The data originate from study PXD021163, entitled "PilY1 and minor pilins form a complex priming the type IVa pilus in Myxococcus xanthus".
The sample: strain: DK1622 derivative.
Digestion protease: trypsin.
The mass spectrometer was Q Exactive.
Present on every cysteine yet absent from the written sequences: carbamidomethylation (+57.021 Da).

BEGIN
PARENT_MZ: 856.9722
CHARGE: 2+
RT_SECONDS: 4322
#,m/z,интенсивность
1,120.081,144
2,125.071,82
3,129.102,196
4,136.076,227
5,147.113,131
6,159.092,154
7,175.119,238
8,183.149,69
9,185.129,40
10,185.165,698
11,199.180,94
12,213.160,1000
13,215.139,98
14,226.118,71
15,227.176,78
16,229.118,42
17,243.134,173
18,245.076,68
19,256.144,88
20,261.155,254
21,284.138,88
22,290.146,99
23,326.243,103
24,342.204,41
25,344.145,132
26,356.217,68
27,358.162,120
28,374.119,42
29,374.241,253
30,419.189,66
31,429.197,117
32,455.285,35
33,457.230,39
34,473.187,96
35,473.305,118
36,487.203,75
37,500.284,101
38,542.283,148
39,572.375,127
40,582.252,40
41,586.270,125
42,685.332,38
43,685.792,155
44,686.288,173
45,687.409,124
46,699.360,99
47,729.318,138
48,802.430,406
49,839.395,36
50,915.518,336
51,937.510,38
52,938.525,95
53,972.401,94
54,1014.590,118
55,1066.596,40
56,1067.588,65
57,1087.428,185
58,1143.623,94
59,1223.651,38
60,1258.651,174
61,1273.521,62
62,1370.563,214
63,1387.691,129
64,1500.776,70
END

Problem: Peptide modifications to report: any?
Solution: Yes, the peptide has deamidation on N9.

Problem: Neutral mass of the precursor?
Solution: 1711.930 Da, calculated as (m/z − 1.00728) × 2.

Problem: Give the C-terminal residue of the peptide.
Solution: Lysine, written K.

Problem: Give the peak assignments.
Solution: y1 at 147.113, y2 at 261.155, y3 at 374.241, y4 at 473.305, y5 at 572.375, y6 at 687.409, y7 at 802.430, y8 at 915.518, y9 at 1014.590, y10 at 1143.623, y11 at 1258.651, y12 at 1387.691, y13 at 1500.776, b2 at 213.160, b3 at 326.243, b4 at 455.285, b6 at 699.360, y1-H2O at 129.102, a2 at 185.165, internal LI-CO at 199.180, internal IE-CO at 215.139, internal LI at 227.176, internal EV at 229.118, internal IE at 243.134, internal ED at 245.076, internal EVL at 342.204, internal DEV at 344.145, internal LIE at 356.217, internal IED at 358.162, internal EDE at 374.119, internal N[+0.9840]DVV at 429.197, internal DEVL at 457.230, internal EDEV at 473.187, internal IEDE at 487.203

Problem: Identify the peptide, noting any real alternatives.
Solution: VLIEDEVLN[+0.9840]DVVINK
Match confidence: very high

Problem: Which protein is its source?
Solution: NAD kinase (nadK, Q1D1G0), residues 154 to 168.

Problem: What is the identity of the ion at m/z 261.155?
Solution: The ion at m/z 261.155 is y2, corresponding to the last 2 residues (NK), charge 1+.

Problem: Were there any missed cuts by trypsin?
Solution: Missed cleavages: none.